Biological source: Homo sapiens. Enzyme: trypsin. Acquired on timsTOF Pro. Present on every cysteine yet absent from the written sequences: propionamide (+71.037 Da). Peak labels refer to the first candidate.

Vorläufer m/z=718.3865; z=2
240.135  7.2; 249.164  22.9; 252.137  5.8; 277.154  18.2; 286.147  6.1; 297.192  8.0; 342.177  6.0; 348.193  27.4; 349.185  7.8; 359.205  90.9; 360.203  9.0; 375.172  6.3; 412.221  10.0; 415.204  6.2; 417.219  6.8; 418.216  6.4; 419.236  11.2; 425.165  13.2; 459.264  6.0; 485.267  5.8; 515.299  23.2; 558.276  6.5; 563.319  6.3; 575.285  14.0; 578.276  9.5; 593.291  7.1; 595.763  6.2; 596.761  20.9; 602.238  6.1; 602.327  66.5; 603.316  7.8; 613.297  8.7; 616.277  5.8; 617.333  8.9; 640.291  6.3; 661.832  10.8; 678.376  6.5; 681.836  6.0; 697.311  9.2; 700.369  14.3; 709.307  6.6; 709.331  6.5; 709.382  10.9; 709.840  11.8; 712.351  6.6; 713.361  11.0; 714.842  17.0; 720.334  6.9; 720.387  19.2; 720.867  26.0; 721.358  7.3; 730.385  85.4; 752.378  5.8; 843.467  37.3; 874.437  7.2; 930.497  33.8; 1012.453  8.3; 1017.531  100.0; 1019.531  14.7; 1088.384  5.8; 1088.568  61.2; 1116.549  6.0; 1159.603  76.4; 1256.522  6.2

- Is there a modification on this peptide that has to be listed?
  Nope.

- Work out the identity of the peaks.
  249.164 = a2 | 277.154 = b2 | 342.177 = y3-17 | 348.193 = b3 | 359.205 = y3 | 419.236 = b4 | 515.299 = y5 | 575.285 = b6-18 | 593.291 = b6 | 602.327 = y6 | 661.832 = y13^2 | 709.382 = p-18^2 | 713.361 = y7-17 | 730.385 = y7 | 843.467 = y8 | 930.497 = y9 | 1017.531 = y10 | 1088.568 = y11 | 1159.603 = y12

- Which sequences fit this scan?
  - IYAASSLQSGVPSR (near certain)